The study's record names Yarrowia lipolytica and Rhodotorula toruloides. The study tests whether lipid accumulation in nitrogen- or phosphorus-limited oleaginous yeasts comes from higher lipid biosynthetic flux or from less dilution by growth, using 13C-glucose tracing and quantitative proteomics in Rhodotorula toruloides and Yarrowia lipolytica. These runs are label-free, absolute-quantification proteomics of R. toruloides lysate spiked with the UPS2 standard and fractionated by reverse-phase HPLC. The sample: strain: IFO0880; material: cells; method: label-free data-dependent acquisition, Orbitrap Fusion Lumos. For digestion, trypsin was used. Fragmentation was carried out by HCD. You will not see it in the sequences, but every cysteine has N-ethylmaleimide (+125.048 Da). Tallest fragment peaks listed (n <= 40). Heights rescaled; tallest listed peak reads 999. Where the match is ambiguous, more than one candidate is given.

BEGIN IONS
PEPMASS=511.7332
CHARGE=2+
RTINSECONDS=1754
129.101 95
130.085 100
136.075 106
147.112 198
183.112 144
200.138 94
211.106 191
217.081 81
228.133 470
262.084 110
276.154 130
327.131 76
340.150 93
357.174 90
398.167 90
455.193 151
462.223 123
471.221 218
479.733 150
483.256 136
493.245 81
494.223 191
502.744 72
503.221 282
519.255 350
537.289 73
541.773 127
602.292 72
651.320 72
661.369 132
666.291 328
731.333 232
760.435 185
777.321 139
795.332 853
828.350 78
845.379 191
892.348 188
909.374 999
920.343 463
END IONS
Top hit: LNEM[Oxidation]GWEK
ID confidence: 99%
Modifications: oxidation on M4
Matched intensity: 69%
Measured neutral mass: 1021.452 Da
Explained peaks: y7+ at 909.374; y6+ at 795.332; b2+ at 228.133; y4+ at 519.255; y5+ at 666.291; precursor-NH3++ at 503.221; y6-CH4SO+ at 731.333; y1+ at 147.112; b2-NH3+ at 211.106; y7-CH4SO+ at 845.379; y7-NH3+ at 892.348; y7++ at 455.193; precursor-CH4SO++ at 479.733; y6-H2O+ at 777.321; y2+ at 276.154; y1-NH3+ at 130.085; y1-H2O+ at 129.101; a2+ at 200.138; b3-NH3+ at 340.150; b3+ at 357.174; y6++ at 398.167; y5-CH4SO+ at 602.292